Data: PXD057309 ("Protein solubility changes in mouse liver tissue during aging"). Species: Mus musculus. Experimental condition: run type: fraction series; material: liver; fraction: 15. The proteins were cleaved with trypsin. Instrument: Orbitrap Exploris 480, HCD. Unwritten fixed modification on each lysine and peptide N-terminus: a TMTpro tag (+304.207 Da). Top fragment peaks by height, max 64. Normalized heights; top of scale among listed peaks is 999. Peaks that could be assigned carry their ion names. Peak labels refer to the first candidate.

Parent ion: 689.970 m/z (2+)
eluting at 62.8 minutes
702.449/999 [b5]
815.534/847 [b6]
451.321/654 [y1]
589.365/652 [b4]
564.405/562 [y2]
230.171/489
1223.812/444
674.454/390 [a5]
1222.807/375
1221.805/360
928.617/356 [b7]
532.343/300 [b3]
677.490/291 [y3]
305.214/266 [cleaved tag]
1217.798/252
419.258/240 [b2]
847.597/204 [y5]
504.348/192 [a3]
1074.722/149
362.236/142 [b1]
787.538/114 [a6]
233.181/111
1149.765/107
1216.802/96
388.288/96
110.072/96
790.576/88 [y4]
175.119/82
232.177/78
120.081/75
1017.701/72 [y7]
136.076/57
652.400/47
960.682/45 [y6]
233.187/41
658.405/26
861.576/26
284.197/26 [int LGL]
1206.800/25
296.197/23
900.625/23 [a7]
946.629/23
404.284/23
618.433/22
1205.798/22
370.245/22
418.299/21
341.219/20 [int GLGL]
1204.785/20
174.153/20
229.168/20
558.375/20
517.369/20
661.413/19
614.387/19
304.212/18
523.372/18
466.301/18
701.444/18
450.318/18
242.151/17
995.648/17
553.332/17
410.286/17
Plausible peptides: {"GGLGLILK": 0.99}
Molecular formula: C52[13C]14H117N11[15N]4O15
Monoisotopic mass: 1377.9205 Da
Explained intensity: 65%
Bonds covered: 7 of 7
Observed mass: 1377.925 Da